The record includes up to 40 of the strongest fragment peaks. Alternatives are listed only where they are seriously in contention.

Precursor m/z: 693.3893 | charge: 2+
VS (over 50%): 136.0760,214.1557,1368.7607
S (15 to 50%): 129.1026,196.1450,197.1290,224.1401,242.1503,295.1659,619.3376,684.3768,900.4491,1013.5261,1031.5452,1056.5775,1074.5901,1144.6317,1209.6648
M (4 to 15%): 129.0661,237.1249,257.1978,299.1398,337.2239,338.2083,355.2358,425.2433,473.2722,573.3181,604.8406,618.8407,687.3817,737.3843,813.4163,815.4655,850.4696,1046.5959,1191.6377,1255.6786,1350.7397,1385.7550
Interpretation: QLISEKKTYYL, probability 99%
Calculated monoisotopic mass: 1384.7602 Da
Error: +2.8 ppm
Matched intensity: 53%
Cleavages seen: 5 of 10
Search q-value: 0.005
Protein: Pleckstrin homology domain-containing family H member 1 (PLEKHH1, Q9ULM0)
Position in protein: 642-652
Organism: Homo sapiens
Observed mass: 1384.764 Da
Peak assignments:
  214.1557 a(2)
  136.0760 imm. Y
  242.1503 b(2)
  295.1659 y(2)
  1031.5452 y(8)
  224.1401 b(2)-H2O
  684.3768 parent-H2O 2+
  1074.5901 b(9)-NH3
  619.3376 b(10)-NH3 2+
  1144.6317 y(9)
  1013.5261 y(8)-H2O
  355.2358 b(3)
  687.3817 y(5)
  815.4655 y(6)
  338.2083 b(3)-NH3
  337.2239 b(3)-H2O
  473.2722 SEKK internal
  618.8407 b(10)-H2O 2+
  425.2433 b(4)-NH3
  257.1978 KK internal

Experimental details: Organism of origin: Homo sapiens. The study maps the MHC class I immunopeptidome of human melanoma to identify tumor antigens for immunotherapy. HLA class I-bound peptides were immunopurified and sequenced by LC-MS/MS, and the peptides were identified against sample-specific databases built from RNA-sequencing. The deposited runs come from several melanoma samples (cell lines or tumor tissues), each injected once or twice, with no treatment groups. Conditions of this sample: extract: MHC class I immunoprecipitated peptides. There was no protease digestion in this experiment. Measurements were performed with orbitrap as the instrument.